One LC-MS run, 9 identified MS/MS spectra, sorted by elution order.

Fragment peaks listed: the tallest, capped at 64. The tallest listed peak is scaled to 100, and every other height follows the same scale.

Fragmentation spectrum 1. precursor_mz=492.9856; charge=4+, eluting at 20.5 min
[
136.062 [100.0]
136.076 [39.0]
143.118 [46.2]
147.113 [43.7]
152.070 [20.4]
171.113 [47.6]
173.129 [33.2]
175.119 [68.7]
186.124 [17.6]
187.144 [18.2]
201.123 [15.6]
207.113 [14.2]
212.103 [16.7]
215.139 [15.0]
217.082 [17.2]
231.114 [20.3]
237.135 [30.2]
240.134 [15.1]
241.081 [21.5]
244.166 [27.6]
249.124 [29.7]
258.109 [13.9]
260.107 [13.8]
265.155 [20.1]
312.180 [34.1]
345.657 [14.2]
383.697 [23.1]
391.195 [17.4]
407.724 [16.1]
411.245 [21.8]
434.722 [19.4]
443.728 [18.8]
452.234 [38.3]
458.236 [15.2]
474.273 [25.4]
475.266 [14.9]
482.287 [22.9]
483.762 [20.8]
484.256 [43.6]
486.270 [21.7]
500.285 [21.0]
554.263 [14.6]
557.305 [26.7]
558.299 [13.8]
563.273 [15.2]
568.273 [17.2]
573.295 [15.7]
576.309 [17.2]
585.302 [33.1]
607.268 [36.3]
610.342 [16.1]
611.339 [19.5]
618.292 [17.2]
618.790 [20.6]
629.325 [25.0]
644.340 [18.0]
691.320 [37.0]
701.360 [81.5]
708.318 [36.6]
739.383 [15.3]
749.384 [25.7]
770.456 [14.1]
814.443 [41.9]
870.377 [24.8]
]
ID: KEQAQMQEEQEQAVHR
Match confidence: 99%
Molecular formula: C79H129N27O30S; Bonds covered: 8 of 15
What each peak is: 175.12 (y(1)); 607.27 (b(10)-NH3++); 312.18 (y(2)); 585.30 (b(5)); 557.31 (a(5)); 482.29 (y(4)); 411.25 (y(3)); 618.79 (y(10)-NH3++); 618.29 (y(10)-H2O++); 568.27 (b(5)-NH3); 610.34 (y(5)); 739.38 (y(6)); 563.27 (y(9)++); 240.13 (b(2)-H2O); 554.26 (y(9)-H2O++)

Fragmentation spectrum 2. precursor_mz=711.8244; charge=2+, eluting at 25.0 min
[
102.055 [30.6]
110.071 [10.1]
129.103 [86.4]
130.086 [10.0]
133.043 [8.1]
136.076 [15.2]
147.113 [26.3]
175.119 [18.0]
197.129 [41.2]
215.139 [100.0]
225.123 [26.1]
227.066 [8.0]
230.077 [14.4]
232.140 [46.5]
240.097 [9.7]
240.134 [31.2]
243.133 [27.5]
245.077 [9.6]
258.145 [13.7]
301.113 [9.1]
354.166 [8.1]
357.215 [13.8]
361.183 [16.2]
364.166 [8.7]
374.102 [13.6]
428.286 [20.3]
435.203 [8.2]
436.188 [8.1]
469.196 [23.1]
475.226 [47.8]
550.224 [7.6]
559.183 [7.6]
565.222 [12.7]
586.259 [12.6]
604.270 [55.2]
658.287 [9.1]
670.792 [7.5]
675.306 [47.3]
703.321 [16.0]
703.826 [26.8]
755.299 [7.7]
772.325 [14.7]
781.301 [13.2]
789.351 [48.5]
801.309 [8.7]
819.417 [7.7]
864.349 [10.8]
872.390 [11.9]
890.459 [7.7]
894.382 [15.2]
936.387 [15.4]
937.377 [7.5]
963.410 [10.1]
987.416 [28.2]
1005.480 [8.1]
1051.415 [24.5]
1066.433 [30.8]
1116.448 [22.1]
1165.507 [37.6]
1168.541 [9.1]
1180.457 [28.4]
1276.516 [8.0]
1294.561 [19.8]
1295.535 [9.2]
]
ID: KEVGDLTDEC[Carbamidomethyl]EK
Match confidence: 99%
Molecular formula: C57H95N15O25S; Bonds covered: 8 of 11
What each peak is: 129.10 (y(1)-H2O); 1165.51 (y(10)); 240.13 (b(2)-H2O); 1066.43 (y(9)); 102.06 (imm(E)); 703.83 (parent-NH3++ iso1); 147.11 (y(1)); 1294.56 (y(11)); 703.32 (parent-NH3++); 894.38 (y(7)); 357.22 (b(3)); 258.15 (b(2)); 781.30 (y(6)); 565.22 (y(4)); 130.09 (y(1)-NH3); 133.04 (imm(C(cam))); 436.19 (y(3)); 1276.52 (b(11))

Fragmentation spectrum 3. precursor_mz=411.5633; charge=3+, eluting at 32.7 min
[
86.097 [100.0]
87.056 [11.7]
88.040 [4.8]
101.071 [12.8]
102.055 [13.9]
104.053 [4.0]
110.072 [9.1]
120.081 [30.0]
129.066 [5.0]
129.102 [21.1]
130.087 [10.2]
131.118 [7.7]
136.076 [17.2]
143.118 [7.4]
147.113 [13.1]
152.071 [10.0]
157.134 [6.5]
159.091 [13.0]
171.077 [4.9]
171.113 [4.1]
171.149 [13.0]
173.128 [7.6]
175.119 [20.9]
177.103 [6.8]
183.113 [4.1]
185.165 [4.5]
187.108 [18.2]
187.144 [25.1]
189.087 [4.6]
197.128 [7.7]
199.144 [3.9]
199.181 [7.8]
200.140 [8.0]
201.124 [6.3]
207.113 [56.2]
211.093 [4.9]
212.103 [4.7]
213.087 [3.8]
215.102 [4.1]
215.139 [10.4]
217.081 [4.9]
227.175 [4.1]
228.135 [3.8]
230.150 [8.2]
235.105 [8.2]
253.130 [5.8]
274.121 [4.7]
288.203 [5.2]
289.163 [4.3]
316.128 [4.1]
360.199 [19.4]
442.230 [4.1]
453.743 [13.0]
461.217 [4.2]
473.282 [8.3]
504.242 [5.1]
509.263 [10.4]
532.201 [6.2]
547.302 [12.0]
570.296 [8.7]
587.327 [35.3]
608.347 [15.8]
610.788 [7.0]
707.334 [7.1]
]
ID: VVQPYSIDRR
Match confidence: 90%
Molecular formula: C54H89N17O16; Bonds covered: 4 of 9
What each peak is: 86.10 (imm(L/I)); 587.33 (b(5)); 175.12 (y(1)); 136.08 (imm(Y)); 171.15 (a(2)); 453.74 (y(7)++); 101.07 (imm(Q)); 509.26 (y(8)-NH3++); 570.30 (b(5)-NH3); 88.04 (imm(D)); 199.14 (b(2))

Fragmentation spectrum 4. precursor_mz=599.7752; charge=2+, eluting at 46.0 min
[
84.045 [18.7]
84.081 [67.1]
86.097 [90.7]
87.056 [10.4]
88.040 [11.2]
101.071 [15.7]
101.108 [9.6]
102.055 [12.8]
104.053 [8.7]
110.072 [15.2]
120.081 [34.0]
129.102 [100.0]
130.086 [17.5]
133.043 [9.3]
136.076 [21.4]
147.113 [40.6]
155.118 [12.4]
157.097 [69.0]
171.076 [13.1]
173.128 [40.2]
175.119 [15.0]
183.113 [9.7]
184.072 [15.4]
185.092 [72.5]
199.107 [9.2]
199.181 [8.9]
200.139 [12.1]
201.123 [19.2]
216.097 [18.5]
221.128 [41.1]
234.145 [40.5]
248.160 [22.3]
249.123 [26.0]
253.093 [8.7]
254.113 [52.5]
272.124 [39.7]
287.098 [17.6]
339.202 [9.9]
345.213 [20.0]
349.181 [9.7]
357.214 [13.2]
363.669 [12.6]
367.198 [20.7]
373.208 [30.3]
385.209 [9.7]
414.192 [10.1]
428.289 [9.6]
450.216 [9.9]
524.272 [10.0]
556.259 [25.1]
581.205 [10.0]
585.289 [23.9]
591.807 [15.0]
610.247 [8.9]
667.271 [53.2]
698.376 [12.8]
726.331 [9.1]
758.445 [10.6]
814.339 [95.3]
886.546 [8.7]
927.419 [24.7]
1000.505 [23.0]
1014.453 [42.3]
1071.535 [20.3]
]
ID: SPSIFGC[Carbamidomethyl]TDSK
Match confidence: 99%
Molecular formula: C50H79N13O19S; Bonds covered: 9 of 10
What each peak is: 129.10 (y(1)-H2O); 814.34 (y(7)); 86.10 (imm(L/I)); 185.09 (b(2)); 157.10 (a(2)); 84.08 (imm(K-NH3)); 667.27 (y(6)); 254.11 (b(3)-H2O); 1014.45 (y(9)); 147.11 (y(1)); 234.15 (y(2)); 173.13 (internal SI-CO); 272.12 (b(3)); 120.08 (imm(F)); 556.26 (y(10)++); 927.42 (y(8)); 367.20 (b(4)-H2O); 201.12 (internal SI); 130.09 (y(1)-NH3); 357.21 (a(4)); 88.04 (imm(D)); 450.22 (y(4)); 385.21 (b(4)); 183.11 (internal SI-H2O); 101.11 (imm(K)); 133.04 (imm(C(cam))); 610.25 (y(5))

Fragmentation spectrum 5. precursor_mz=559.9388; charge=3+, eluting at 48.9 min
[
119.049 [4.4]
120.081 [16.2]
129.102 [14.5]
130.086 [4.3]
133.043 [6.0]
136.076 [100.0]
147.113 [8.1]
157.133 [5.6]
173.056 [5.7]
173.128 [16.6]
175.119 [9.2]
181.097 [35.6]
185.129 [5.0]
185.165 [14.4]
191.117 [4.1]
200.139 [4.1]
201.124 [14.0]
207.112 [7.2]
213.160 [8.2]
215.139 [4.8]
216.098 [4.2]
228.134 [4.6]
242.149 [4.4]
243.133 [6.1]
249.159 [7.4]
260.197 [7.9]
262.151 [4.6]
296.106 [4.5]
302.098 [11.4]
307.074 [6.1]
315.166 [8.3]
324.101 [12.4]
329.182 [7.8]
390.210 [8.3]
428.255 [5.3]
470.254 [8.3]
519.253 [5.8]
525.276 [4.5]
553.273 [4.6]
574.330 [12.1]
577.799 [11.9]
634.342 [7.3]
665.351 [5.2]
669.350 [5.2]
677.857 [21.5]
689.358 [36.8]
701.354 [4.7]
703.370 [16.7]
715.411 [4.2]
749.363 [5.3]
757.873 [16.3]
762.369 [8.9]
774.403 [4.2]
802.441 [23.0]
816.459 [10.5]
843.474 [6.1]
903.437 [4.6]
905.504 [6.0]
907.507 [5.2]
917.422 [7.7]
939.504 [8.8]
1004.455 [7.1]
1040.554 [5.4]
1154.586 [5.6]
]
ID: YC[Carbamidomethyl]SINTHLGLEQSR
Match confidence: 99%
Molecular formula: C70H112N22O24S; Bonds covered: 12 of 13
What each peak is: 136.08 (imm(Y)); 689.36 (y(6)); 802.44 (y(7)); 677.86 (y(12)++); 173.13 (internal SI-CO); 757.87 (y(13)++); 201.12 (internal SI); 324.10 (b(2)); 577.80 (y(10)++); 175.12 (y(1)); 939.50 (y(8)); 470.25 (y(8)++); 390.21 (y(3)); 315.17 (internal SIN); 329.18 (internal INT); 634.34 (y(11)++); 243.13 (internal LE); 133.04 (imm(C(cam))); 519.25 (y(4)); 1154.59 (y(10)); 1040.55 (y(9)); 749.36 (y(13)-NH3++); 669.35 (y(12)-NH3++); 215.14 (internal LE-CO); 228.13 (internal IN); 262.15 (y(2)); 296.11 (a(2)); 216.10 (internal NT); 200.14 (internal IN-CO)

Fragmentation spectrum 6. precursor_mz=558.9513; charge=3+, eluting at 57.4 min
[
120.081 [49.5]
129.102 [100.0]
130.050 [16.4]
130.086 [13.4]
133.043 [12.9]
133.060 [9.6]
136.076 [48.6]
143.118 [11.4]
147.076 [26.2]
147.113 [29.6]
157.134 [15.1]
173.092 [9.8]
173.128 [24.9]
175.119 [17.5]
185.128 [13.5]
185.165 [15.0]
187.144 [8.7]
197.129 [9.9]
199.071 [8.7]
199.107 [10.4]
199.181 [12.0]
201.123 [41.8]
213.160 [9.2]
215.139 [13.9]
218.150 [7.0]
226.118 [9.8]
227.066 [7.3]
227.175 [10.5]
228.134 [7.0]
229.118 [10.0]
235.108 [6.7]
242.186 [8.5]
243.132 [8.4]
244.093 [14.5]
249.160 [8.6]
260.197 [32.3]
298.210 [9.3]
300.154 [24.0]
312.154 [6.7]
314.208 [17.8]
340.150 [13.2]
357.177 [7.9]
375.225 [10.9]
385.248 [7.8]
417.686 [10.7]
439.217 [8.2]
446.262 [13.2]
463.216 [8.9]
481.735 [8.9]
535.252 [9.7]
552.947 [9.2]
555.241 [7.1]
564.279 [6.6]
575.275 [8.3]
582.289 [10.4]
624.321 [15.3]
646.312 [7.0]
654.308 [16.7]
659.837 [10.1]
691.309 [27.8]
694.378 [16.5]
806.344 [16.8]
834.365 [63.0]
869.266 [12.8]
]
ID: QDLATALKPSDLC[Carbamidomethyl]DK
Match confidence: 99%
Molecular formula: C70H119N19O26S; Bonds covered: 7 of 14
What each peak is: 129.10 (y(1)-H2O); 834.37 (y(7)); 147.11 (y(1)); 300.15 (internal DLA); 624.32 (y(11)++); 244.09 (b(2)); 130.09 (y(1)-NH3); 340.15 (b(3)-NH3); 133.04 (imm(C(cam))); 417.69 (y(7)++); 582.29 (b(6)-H2O); 659.84 (y(12)++); 535.25 (y(4)); 552.95 (parent-H2O+++); 481.74 (y(8)++); 357.18 (b(3)); 227.07 (b(2)-NH3)

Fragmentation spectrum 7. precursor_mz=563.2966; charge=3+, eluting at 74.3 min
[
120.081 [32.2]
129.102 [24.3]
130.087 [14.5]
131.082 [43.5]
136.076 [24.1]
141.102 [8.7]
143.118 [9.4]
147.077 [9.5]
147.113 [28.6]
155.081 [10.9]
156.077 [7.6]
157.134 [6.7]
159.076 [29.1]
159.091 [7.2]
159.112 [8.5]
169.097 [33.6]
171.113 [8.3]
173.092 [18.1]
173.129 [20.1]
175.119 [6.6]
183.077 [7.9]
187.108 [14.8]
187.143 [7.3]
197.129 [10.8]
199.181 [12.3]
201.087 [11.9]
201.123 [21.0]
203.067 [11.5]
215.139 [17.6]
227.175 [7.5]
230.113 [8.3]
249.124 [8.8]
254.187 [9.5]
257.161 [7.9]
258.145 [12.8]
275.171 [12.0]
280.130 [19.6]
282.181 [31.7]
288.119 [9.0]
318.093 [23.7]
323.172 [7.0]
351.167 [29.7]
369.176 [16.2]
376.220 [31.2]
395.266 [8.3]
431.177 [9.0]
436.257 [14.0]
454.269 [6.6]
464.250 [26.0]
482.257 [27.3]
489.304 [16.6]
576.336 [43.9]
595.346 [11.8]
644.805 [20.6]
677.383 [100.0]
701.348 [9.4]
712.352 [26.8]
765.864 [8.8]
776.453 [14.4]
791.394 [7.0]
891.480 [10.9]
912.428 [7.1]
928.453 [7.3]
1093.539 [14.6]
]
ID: EAPAIISDDVTSLTQK
Match confidence: 99%
Molecular formula: C72H122N18O28; Bonds covered: 12 of 15
What each peak is: 677.38 (y(6)); 576.34 (y(5)); 169.10 (internal AP); 282.18 (internal PAI); 376.22 (y(3)); 351.17 (b(4)-H2O); 147.11 (y(1)); 482.26 (b(5)); 464.25 (b(5)-H2O); 129.10 (y(1)-H2O); 318.09 (internal SDD); 201.12 (internal IS); 173.13 (internal IS-CO); 280.13 (b(3)-H2O); 173.09 (a(2)); 215.14 (internal LT); 489.30 (y(4)); 369.18 (b(4)); 1093.54 (y(10)); 130.09 (y(1)-NH3); 776.45 (y(7)); 258.15 (y(2)-NH3); 199.18 (internal II-CO); 275.17 (y(2)); 201.09 (b(2)); 595.35 (b(6)); 203.07 (internal SD); 891.48 (y(8)); 197.13 (internal LT-H2O); 431.18 (internal ISDD); 141.10 (internal AP-CO); 230.11 (internal TQ); 395.27 (internal PAII); 257.16 (y(2)-H2O); 183.08 (b(2)-H2O); 227.18 (internal II); 187.14 (internal LT-CO); 912.43 (b(9)); 454.27 (a(5))

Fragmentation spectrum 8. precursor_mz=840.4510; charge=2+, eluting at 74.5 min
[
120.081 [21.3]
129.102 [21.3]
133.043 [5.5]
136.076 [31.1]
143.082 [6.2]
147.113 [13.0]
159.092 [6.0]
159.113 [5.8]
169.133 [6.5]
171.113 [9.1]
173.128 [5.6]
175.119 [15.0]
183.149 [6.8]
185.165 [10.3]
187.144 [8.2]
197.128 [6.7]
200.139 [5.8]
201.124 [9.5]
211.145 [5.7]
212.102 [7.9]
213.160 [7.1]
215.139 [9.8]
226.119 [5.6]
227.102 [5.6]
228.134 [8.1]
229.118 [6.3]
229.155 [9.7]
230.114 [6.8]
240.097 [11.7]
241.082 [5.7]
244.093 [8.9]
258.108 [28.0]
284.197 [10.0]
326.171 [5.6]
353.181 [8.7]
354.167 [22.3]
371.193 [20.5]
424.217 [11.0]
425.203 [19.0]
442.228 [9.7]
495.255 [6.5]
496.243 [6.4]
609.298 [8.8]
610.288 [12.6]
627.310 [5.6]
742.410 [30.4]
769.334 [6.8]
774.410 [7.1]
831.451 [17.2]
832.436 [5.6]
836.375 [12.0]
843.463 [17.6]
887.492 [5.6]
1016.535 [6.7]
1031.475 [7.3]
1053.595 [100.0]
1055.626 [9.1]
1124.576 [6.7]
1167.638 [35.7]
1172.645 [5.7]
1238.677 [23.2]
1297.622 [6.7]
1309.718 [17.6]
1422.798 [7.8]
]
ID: QELAANPITPEEVLR
Match confidence: 99%
Molecular formula: C73H122N20O25; Bonds covered: 8 of 14
What each peak is: 1053.60 (y(9)); 1167.64 (y(10)); 742.41 (y(6)); 258.11 (b(2)); 1238.68 (y(11)); 354.17 (b(3)-NH3); 371.19 (b(3)); 425.20 (b(4)-NH3); 843.46 (y(7)); 1309.72 (y(12)); 831.45 (parent-H2O++); 175.12 (y(1)); 610.29 (b(6)-NH3); 240.10 (b(2)-H2O); 424.22 (b(4)-H2O); 185.17 (internal VL-CO); 215.14 (internal IT); 442.23 (b(4)); 201.12 (internal EV-CO); 609.30 (b(6)-H2O); 353.18 (b(3)-H2O); 187.14 (internal IT-CO); 212.10 (internal NP); 1422.80 (y(13)); 213.16 (internal VL); 230.11 (a(2)); 183.15 (internal PI-CO); 197.13 (internal IT-H2O); 495.26 (b(5)-H2O); 496.24 (b(5)-NH3); 229.12 (internal EV); 143.08 (internal AA); 241.08 (b(2)-NH3); 211.15 (internal PI); 627.31 (b(6)); 227.10 (internal PE)

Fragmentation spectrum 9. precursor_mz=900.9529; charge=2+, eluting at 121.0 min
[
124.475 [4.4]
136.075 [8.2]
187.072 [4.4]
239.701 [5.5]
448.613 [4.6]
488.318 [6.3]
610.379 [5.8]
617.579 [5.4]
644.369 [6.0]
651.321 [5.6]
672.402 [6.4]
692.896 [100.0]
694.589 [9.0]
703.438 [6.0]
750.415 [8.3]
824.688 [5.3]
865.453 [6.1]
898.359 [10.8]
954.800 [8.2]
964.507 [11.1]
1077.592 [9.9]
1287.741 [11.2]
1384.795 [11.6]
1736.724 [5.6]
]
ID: DDGEPPLIVDFDTLVR
Match confidence: 90%
Molecular formula: C80H125N19O28; Bonds covered: 7 of 15
What each peak is: 692.90 (y(12)++); 1384.80 (y(12)); 1287.74 (y(11)); 964.51 (y(8)); 1077.59 (y(9)); 750.42 (y(6)); 488.32 (y(4)); 865.45 (y(7)); 644.37 (y(11)++); 187.07 (internal GE)

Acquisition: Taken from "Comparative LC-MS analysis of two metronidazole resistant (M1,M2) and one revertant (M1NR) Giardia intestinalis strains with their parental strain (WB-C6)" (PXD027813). This one is from Giardia lamblia ATCC 50803. Recorded for this sample: material: trophozoite cells; medium: TYI-S-33; strain: WB-C6; genotype: parental, metronidazole sensitive. The digesting enzyme was trypsin. The spectra come from Q Exactive Plus, and fragmentation was by HCD.